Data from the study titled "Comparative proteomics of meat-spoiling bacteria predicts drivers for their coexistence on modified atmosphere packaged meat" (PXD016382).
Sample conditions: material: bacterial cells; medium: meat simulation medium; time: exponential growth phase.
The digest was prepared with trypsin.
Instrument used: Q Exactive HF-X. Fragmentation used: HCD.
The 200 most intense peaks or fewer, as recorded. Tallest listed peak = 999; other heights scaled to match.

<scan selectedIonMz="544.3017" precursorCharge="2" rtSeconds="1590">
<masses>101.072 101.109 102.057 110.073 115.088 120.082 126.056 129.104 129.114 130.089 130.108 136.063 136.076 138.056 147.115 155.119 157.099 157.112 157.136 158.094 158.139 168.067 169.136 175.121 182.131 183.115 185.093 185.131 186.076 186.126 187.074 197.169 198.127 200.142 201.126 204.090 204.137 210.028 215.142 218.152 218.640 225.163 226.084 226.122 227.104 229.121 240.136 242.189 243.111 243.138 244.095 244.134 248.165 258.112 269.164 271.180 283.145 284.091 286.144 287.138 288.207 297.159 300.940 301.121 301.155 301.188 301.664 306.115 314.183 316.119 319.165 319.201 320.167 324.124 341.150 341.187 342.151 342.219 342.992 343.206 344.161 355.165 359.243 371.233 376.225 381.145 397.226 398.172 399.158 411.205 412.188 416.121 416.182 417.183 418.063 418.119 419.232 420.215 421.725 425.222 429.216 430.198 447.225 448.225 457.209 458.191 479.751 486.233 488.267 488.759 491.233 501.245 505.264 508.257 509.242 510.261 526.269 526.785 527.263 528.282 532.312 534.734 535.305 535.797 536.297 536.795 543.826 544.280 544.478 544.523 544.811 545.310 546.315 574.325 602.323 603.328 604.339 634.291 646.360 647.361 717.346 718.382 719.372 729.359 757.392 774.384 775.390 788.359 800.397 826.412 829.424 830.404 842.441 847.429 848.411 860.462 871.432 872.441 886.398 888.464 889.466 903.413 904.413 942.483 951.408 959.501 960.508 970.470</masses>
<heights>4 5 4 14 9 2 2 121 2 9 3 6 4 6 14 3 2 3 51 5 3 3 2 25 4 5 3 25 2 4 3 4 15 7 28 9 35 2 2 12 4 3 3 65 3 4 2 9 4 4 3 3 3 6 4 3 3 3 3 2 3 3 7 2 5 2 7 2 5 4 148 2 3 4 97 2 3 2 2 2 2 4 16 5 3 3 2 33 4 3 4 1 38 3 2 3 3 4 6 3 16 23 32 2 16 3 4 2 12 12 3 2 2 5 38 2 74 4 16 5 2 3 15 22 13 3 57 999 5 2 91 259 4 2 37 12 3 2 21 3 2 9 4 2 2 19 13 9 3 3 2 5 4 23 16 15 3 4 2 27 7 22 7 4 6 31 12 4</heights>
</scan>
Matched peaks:
ion	m/z
y1 +R	175.121
y2 +L	288.207
y3 +A	359.243
y6 +TGE	646.360
y8 +NQ	888.464
y9 +A	959.501
b2 +KA	200.142
b3 +N	314.183
b7	729.359
b8 +A	800.397
y1-NH3	158.094
y2-NH3	271.180
y3-NH3	342.219
y5-NH3	528.282
y7-NH3	757.392
y8-NH3	871.432
y9-NH3	942.483
b2-H2O	182.131
b2-NH3	183.115
b3-NH3	297.159
b4-NH3	425.222
b5-NH3	526.269
a1	101.109
precursor-H2O 2+	535.305
precursor-NH3 2+	535.797
immonium Q	101.072
immonium E	102.057
immonium R	129.114
precursor-NH3 2+ isotope	536.297
precursor-NH3 2+ 2nd isotope	536.795
y6 isotope	647.361
y8-NH3 isotope	872.441
y8 isotope	889.466
y9 isotope	960.508
Sequence: KANQTGEALR
ID confidence: very strong
Modifications: none | Formula: C44H78N16O16 | Precursor error: +9.8 ppm | Matched intensity: 11% | Bond coverage: 7 of 9 | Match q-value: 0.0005 | Precursor neutral mass: 1086.589 Da